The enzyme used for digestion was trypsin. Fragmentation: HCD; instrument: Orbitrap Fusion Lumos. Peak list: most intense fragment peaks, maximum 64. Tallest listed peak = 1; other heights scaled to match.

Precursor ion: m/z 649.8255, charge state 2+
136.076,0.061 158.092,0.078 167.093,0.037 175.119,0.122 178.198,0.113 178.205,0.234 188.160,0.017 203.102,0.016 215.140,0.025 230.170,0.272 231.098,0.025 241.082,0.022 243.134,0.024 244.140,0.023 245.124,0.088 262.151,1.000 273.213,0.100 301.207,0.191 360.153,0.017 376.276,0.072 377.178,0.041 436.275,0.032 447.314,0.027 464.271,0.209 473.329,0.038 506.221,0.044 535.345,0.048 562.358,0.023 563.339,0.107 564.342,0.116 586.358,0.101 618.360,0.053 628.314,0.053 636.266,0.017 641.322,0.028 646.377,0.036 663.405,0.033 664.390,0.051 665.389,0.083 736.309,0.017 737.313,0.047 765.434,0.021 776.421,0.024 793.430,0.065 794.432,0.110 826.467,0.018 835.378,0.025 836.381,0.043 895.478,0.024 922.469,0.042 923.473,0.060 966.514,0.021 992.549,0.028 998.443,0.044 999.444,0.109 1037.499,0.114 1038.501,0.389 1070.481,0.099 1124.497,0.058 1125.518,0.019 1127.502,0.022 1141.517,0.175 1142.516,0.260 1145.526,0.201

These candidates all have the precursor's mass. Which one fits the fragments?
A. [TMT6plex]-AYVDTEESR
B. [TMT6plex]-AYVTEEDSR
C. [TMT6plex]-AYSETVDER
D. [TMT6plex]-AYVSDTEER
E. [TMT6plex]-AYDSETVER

B fits best.

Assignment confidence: secure
Peak annotations:
136.076 imm Y
158.092 y1-NH3
175.119 y1
203.102 int(TE-CO)
230.170 intact tag
231.098 int(TE)
244.140 y2-H2O
245.124 y2-NH3
262.151 y2
273.213 a1
301.207 b1
360.153 y3-NH3
377.178 y3
436.275 a2
464.271 b2
506.221 y4
535.345 a3
563.339 b3
646.377 b4-H2O
664.390 b4
736.309 y6
765.434 a5
793.430 b5
835.378 y7
922.469 b6
998.443 y8
1037.499 b7